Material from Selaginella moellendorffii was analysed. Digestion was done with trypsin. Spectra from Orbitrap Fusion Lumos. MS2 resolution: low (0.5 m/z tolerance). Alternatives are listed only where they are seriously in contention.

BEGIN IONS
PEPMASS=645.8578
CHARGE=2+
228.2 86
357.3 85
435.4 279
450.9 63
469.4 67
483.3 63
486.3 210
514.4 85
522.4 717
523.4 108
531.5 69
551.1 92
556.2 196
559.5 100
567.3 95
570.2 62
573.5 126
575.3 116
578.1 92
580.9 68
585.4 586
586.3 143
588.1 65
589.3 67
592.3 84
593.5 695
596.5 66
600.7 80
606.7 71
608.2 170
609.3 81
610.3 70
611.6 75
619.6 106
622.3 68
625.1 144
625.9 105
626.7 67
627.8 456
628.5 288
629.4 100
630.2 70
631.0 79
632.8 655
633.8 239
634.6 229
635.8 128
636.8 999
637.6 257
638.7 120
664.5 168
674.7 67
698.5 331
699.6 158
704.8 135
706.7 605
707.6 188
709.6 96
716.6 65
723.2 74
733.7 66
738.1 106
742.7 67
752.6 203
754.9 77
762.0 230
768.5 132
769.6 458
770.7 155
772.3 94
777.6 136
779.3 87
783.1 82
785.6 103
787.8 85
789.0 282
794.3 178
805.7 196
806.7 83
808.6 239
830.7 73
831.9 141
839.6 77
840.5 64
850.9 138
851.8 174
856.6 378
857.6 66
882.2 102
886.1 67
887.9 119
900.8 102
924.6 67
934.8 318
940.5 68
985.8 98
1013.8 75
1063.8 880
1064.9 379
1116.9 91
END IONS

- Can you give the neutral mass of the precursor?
  A neutral mass of 1289.701 Da follows from (m/z − 1.00728) × 2.

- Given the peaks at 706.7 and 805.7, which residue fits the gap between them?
  The residue mass of valine (V) is 99.1, which matches the gap of 99.0.

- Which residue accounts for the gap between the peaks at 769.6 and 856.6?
  The separation is 87.0, consistent with serine (S) at residue mass 87.0.

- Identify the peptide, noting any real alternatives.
  1) NIEEVIASFLR (99%)

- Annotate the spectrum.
  228.2,b2
357.3,b3
435.4,y3
469.4,b4-NH3
486.3,b4
522.4,y4
523.4,y4+i
585.4,b5
586.3,b5+i
593.5,y5
636.8,prec-H2O^2
698.5,b6
699.6,b6+i
706.7,y6
707.6,y6+i
752.6,b7-NH3
769.6,b7
770.7,b7+i
805.7,y7
806.7,y7+i
839.6,b8-NH3
856.6,b8
857.6,b8+i
934.8,y8
1063.8,y9
1064.9,y9+i
1116.9,b10

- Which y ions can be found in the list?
  y3, y4, y5, y6, y7, y8 and y9.